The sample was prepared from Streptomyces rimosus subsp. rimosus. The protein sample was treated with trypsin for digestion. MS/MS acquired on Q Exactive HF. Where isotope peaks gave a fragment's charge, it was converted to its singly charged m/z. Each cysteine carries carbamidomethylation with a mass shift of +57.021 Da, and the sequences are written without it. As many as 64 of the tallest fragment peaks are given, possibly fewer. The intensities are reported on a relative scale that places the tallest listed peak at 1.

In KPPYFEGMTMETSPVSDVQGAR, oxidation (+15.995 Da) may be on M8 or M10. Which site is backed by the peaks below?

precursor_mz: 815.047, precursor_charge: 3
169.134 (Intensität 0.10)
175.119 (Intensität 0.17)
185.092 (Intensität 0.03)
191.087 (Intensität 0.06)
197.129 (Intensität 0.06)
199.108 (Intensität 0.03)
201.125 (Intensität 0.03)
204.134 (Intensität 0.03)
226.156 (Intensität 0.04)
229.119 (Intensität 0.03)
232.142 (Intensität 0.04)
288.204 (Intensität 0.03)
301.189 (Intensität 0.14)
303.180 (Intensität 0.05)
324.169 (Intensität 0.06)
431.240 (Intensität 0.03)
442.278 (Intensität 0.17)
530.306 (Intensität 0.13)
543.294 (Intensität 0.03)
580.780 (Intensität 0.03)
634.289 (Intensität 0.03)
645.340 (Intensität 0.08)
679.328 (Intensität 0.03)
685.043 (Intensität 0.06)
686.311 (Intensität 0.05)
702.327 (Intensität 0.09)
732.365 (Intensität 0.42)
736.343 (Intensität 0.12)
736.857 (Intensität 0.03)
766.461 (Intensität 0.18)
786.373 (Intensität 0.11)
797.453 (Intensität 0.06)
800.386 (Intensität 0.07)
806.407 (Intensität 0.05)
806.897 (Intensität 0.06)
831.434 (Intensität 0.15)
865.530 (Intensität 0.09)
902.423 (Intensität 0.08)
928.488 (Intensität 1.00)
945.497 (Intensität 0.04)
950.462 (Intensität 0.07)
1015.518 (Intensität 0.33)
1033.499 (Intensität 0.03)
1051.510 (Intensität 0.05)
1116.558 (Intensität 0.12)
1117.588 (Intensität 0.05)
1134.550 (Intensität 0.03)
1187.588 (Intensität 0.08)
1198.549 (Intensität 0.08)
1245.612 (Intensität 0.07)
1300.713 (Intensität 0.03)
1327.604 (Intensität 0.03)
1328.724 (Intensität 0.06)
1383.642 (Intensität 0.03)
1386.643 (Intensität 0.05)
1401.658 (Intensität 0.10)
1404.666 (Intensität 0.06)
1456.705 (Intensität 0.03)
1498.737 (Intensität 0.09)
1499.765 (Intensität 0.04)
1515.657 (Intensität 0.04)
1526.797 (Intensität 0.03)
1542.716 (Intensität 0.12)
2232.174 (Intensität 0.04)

b8 at 950.462 and b9 at 1051.510 will fit M10 but will not fit M8. The modified residue is M10: KPPYFEGMTM(+15.99)ETSPVSDVQGAR.

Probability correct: 0.98
Ions assigned: 169.134 (internal PV-CO), 175.119 (y1), 185.092 (internal SP), 197.129 (internal PV), 226.156 (b2), 303.180 (y3), 431.240 (y4), 530.306 (y5), 634.289 (internal PPYFE), 645.340 (y6), 732.365 (y7), 831.434 (y8), 928.488 (y9), 950.462 (b8), 1015.518 (y10), 1033.499 (b9-H2O), 1051.510 (b9), 1116.558 (y11), 1198.549 (b10), 1245.612 (y12), 1515.657 (b13)